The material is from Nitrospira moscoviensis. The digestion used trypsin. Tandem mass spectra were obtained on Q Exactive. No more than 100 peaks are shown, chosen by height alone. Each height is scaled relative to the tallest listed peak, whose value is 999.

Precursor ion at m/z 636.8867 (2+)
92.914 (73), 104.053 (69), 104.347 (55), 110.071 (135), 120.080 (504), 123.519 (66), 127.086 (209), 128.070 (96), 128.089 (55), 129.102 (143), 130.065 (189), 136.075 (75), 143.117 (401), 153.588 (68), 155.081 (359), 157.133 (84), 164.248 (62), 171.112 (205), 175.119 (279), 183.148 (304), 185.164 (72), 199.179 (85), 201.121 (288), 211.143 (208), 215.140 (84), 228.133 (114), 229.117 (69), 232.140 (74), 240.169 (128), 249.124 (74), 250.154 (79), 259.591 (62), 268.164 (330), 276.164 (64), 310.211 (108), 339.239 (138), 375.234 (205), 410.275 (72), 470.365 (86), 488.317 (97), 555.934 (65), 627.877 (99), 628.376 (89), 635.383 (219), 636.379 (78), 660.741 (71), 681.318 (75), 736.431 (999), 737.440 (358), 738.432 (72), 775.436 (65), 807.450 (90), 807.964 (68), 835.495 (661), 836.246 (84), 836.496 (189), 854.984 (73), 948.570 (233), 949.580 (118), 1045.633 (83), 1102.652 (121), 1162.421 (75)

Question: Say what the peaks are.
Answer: [(175.119, "y1 +R"), (276.164, "y2 +T"), (375.234, "y3 +V"), (488.317, "y4 +L"), (736.431, "y6 +TF"), (835.495, "y7 +V"), (948.570, "y8 +L"), (1045.633, "y9 +P"), (1102.652, "y10 +G"), (171.112, "b2 +GL"), (228.133, "b3 +G"), (143.117, "a2"), (627.877, "parent-18^2+"), (127.086, "int. GP-28"), (155.081, "int. GP"), (183.148, "int. PL-28"), (201.121, "int. VT"), (211.143, "int. PL"), (249.124, "int. TF"), (268.164, "int. LGP"), (310.211, "int. PLV"), (120.080, "Imm-F"), (128.089, "int. GP-28 13C"), (628.376, "parent-18^2+ 13C"), (737.440, "y6 13C"), (836.496, "y7 13C"), (949.580, "y8 13C")]

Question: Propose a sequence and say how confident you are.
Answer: GLGPLVTFLVTR
Estimated probability: 0.99
Lower-ranked matches: nothing close

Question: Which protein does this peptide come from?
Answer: Pup--protein ligase (NITMOv2_0805, A0A0K2G8H4), residues 149 to 160.

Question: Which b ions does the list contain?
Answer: b2 and b3.

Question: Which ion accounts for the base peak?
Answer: m/z 736.431 is due to y6, that is, the last 6 residues (TFLVTR), charge 1+.